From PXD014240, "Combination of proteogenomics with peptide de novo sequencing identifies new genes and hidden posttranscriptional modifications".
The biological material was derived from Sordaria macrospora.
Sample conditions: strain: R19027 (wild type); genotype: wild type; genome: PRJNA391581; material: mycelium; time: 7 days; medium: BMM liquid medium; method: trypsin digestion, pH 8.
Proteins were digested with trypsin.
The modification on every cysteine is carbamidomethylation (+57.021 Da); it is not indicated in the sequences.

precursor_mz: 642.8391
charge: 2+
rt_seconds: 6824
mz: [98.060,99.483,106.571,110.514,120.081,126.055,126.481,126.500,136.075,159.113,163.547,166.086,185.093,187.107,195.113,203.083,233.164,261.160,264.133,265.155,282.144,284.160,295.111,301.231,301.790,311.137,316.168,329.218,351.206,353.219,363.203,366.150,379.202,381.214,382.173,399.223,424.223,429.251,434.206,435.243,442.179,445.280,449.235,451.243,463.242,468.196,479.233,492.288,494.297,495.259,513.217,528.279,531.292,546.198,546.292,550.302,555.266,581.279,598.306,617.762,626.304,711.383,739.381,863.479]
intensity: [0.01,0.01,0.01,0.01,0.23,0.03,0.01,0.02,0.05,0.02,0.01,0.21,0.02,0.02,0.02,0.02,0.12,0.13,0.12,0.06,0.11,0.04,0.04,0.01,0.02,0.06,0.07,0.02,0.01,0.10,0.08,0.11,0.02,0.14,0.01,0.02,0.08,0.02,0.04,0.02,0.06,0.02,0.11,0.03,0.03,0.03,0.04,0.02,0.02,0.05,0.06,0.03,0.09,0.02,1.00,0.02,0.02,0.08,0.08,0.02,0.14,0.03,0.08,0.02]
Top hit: LFYMALPPSVF, probability 99%
Mods: none | Molecular formula: C65H93N11O14S | Monoisotopic mass: 1283.6624 Da | Precursor mass error: +1.0 ppm | Matched intensity: 78% | Bonds covered: 8 of 10 | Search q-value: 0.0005 | Protein: Glucose-6-phosphate 1-dehydrogenase (SMACR_04606, A0A8S8ZYY3) | Organism: Sordaria macrospora | Termini: one end was not made by the enzyme | Order not shown by the fragments: L1-F2, P8-S9
Peak identities: 120.081 is imm(F), 136.075 is imm(Y), 159.113 is SV-CO internal, 166.086 is y1, 185.093 is PS internal, 187.107 is SV internal, 195.113 is PP internal, 203.083 is MA internal, 233.164 is a2, 261.160 is b2, 264.133 is PPS-H2O internal, 265.155 is y2, 282.144 is PPS internal, 284.160 is PSV internal, 295.111 is YM internal, 311.137 is FY internal, 316.168 is MAL internal, 366.150 is YMA internal, 381.214 is PPSV internal, 424.223 is b3, 442.179 is FYM internal, 449.235 is y4, 479.233 is YMAL internal, 513.217 is FYMA internal, 528.279 is y5-H2O, 546.292 is y5, 555.266 is b4, 598.306 is a5, 626.304 is b5, 739.381 is b6